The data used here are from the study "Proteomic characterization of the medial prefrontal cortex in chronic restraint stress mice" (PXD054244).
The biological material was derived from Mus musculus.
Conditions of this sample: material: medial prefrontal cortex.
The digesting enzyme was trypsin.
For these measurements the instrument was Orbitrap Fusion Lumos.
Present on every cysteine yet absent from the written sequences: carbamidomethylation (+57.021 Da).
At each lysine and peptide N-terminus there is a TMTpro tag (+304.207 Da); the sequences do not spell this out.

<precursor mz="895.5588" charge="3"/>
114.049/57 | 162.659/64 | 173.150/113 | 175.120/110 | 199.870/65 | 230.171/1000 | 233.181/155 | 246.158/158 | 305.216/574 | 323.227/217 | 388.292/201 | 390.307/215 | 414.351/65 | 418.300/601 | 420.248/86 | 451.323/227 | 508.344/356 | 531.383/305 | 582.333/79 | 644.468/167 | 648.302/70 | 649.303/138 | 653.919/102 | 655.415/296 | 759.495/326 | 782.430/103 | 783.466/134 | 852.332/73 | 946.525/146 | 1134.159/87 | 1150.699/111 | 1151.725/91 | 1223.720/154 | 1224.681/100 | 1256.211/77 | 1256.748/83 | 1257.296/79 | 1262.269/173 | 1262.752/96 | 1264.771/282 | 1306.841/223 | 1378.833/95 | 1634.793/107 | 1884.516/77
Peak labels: 246.158 y2-NH3++; 305.216 tag ion; 390.307 a1+; 418.300 b1+; 451.323 y1+; 508.344 y2+; 531.383 b2+; 644.468 b3+; 653.919 b6++; 655.415 y3+; 759.495 b4+; 783.466 y4+; 946.525 y5+; 1306.841 b6+; 1378.833 y6+
Best hit: LILDKDKYQFGK (0.99)
Modified residues: only the fixed ones; Calculated mass: 2683.6419 Da; Cleavages seen: 10 of 11; From protein: Unconventional myosin-Va (Myo5a, Q99104); Taxon: Mus musculus; Measured neutral mass: 2683.655 Da; Order not shown by the fragments: K5-D6